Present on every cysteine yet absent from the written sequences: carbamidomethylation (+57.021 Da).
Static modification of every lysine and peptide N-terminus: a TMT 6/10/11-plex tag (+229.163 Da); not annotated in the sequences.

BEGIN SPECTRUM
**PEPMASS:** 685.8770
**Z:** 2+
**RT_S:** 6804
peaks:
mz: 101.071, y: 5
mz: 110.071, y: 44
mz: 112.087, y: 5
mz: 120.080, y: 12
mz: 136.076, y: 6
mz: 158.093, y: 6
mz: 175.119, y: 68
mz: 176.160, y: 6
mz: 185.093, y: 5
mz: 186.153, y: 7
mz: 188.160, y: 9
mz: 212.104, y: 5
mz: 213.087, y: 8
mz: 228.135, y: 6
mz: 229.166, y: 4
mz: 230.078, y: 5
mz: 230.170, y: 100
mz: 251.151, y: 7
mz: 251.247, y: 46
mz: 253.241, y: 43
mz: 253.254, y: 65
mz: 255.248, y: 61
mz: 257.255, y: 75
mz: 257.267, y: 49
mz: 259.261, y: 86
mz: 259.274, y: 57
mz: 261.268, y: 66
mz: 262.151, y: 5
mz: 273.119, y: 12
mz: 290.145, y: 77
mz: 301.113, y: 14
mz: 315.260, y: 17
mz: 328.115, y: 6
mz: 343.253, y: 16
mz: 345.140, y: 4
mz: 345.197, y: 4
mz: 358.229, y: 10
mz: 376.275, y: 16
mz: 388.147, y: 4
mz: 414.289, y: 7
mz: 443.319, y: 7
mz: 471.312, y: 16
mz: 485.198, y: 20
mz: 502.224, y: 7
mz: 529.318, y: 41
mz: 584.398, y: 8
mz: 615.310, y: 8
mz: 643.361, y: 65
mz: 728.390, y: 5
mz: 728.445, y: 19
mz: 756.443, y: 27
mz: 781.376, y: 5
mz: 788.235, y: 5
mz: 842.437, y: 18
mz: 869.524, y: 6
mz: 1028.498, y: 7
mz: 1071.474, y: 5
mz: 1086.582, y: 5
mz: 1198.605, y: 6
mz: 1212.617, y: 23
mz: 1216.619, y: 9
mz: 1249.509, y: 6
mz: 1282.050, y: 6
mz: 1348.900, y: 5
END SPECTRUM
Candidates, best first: {"LADNILPDDR": "99%"}
Modifications: only the fixed ones
Precursor mass error: -0.7 ppm
Bonds covered: 8 of 9
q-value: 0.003
Taxon: Mytilus galloprovincialis
Neutral mass: 1369.739 Da
Specificity: one end was not made by the enzyme
Marked peaks:
  230.170 intact tag
  290.145 y2
  175.119 y1
  643.361 b4
  529.318 b3
  756.443 b5
  485.198 y4-NH3
  728.445 a5
  842.437 y7
  315.260 a1
  343.253 b1
  301.113 internal ADN
  273.119 y2-NH3
  615.310 y5
  502.224 y4
  1028.498 y9
  414.289 b2
  158.093 y1-NH3
  869.524 b6
  328.115 internal PDD
  112.087 imm. R-NH3
  728.390 y6
  388.147 y3-NH3

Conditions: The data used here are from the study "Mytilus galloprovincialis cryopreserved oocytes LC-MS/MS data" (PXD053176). Source organism: Mytilus galloprovincialis. Sample details: material: oocytes; multiplexed conditions: seawater control, DMSO 1.5 M, ethylene glycol 1.5 M, each cryoprotectant with flash freezing or monitored slow freezing; fraction: 3. Enzymatic digestion was performed using trypsin. The measurements were made on LTQ Orbitrap Elite.